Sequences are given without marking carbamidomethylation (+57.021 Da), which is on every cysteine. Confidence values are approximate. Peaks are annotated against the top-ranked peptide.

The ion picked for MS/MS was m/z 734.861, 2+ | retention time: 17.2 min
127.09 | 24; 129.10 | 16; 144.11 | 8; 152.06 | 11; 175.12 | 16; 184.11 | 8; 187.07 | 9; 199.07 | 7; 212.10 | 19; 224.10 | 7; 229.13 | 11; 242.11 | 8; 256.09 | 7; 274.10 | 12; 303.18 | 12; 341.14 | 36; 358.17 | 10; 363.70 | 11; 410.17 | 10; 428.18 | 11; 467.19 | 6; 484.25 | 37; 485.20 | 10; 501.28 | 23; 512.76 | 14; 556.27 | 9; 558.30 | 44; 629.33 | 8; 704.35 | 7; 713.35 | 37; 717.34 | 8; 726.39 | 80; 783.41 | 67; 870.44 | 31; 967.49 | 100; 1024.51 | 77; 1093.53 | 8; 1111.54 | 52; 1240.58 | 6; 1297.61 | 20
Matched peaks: [(144.11, "a1"), (175.12, "y1"), (187.07, "int(GE)"), (212.10, "b2-NH3"), (224.10, "int(SGP-H2O)"), (229.13, "b2"), (242.11, "int(SGP)"), (256.09, "int(GES-H2O)"), (274.10, "int(GES)"), (303.18, "y3"), (341.14, "b3-NH3"), (358.17, "b3"), (363.70, "y8(2+)"), (428.18, "b4-NH3"), (484.25, "y11(2+)"), (485.20, "b5-NH3"), (501.28, "y5"), (512.76, "y12(2+)"), (556.27, "y13(2+)"), (558.30, "y6"), (629.33, "y7"), (726.39, "y8"), (783.41, "y9"), (870.44, "y10"), (967.49, "y11"), (1024.51, "y12"), (1093.53, "y13-H2O"), (1111.54, "y13"), (1240.58, "y14"), (1297.61, "y15")]
Peptide call: (carb)-KGESGPSGPAGPTGAR (99%)
Molecular formula: C59H97N21O23
Intensity explained: 85%
Backbone bonds with an ion: 13 of 15
From protein: Collagen alpha-1(I) chain (COL1A1, P02452)
Organism: Homo sapiens
Precursor neutral mass: 1467.707 Da
Residues the ladder does not order: P12-T13, G14-A15

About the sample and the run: Source organism: Homo sapiens. Experimental condition: clinical group: histologically normal; time: fetal; material: testis; extract: basic reversed-phase peptide fractionation; method: basic reversed-phase fractionation, LTQ Orbitrap Elite; fraction: 21. Fragmentation was done with HCD.